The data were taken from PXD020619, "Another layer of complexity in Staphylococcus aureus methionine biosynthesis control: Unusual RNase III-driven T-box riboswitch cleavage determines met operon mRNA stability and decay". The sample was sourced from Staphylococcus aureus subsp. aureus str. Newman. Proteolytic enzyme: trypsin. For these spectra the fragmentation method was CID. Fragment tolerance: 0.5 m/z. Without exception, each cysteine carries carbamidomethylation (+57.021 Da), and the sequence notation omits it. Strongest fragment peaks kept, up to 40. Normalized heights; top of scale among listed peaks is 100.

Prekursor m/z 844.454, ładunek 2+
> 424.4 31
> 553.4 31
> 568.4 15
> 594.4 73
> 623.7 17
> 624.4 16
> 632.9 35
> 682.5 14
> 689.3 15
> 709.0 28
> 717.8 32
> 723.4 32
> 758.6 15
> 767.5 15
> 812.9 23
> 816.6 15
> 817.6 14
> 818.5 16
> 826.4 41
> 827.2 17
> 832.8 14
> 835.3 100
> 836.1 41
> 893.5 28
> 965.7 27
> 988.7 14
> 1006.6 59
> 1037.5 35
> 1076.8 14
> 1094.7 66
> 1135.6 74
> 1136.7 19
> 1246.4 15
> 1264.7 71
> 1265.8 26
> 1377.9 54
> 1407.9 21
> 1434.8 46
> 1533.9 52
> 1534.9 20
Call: R[Label:13C(6)15N(4)]PNTDELGLEELGVK[Label:13C(6)15N(2)]
Confidence: 0.99
Runners-up: none found
Mods: a heavy SILAC label on R1 and a heavy SILAC label on K15; Monoisotopic mass: 1686.8907 Da; Share of listed intensity explained: 72%; Backbone bonds with an ion: 9 of 14; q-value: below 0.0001; Precursor neutral mass: 1686.893 Da; Order taken from the database: R1-D5, L7-G8
Peaks accounted for: parent-H2O++ = 835.3; b10 = 1135.6; b5 = 594.4; b11 = 1264.7; y10 = 1094.7; b9 = 1006.6; b12 = 1377.9; b14 = 1533.9; b13 = 1434.8; b11++ = 632.9; b6 = 723.4; y4 = 424.4; y5 = 553.4; b8 = 893.5; y9 = 965.7; b11 iso1 = 1265.8; b14 iso1 = 1534.9; b10 iso1 = 1136.7; b7-H2O = 818.5; b14++ = 767.5; b10++ = 568.4; y6 = 682.5; b9-H2O = 988.7; y10-H2O = 1076.8